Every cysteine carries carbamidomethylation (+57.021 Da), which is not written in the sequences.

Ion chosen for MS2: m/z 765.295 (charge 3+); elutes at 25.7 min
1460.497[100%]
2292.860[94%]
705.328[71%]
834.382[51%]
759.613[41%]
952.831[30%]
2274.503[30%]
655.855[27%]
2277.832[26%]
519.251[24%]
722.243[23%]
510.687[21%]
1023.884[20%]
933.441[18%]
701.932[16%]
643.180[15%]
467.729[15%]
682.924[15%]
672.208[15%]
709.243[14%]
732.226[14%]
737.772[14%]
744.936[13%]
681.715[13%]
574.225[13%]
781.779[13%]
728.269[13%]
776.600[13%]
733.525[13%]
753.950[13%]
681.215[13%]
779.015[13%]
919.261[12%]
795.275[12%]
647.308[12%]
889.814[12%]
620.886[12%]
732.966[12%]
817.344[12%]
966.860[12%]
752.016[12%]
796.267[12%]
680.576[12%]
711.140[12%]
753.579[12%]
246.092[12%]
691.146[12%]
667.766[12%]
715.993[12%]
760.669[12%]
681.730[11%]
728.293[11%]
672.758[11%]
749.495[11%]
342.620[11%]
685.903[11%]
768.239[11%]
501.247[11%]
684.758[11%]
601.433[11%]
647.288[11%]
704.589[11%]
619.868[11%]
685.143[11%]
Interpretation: ERT[+79.9663]PES[+79.9663]EEENVEWETNR (confidence 90%)
Intensity explained: 38%
Bond coverage: 5 of 16
Protein's organism: Homo sapiens
Labelled peaks:
1460.497[100%] [b11]
2292.860[94%] [?]
705.328[71%] [y5]
834.382[51%] [y6]
759.613[41%] [parent-NH3 3+]
952.831[30%] [b14 2+]
2274.503[30%] [?]
655.855[27%] [?]
2277.832[26%] [?]
519.251[24%] [y4]
722.243[23%] [b11-NH3 2+]
510.687[21%] [b8-H3PO4 2+]
1023.884[20%] [?]
933.441[18%] [y7]
701.932[16%] [?]
643.180[15%] [?]
467.729[15%] [?]
682.924[15%] [?]
672.208[15%] [b10-H2O 2+]
709.243[14%] [?]
732.226[14%] [?]
737.772[14%] [?]
744.936[13%] [?]
681.715[13%] [b10 2+ isotope]
574.225[13%] [?]
781.779[13%] [?]
728.269[13%] [?]
776.600[13%] [?]
733.525[13%] [?]
753.950[13%] [?]
681.215[13%] [b10 2+]
779.015[13%] [?]
919.261[12%] [?]
795.275[12%] [b12 2+]
647.308[12%] [?]
889.814[12%] [?]
620.886[12%] [?]
732.966[12%] [?]
817.344[12%] [y6-NH3]
966.860[12%] [?]
752.016[12%] [?]
796.267[12%] [?]
680.576[12%] [?]
711.140[12%] [?]
753.579[12%] [?]
246.092[12%] [?]
691.146[12%] [?]
667.766[12%] [?]
715.993[12%] [?]
760.669[12%] [?]
681.730[11%] [?]
728.293[11%] [?]
672.758[11%] [?]
749.495[11%] [?]
342.620[11%] [?]
685.903[11%] [?]
768.239[11%] [?]
501.247[11%] [y4-H2O]
684.758[11%] [?]
601.433[11%] [?]
647.288[11%] [?]
704.589[11%] [?]
619.868[11%] [?]
685.143[11%] [?]

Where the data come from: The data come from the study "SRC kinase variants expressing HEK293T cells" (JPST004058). Material from Homo sapiens was analysed. Protease used: trypsin.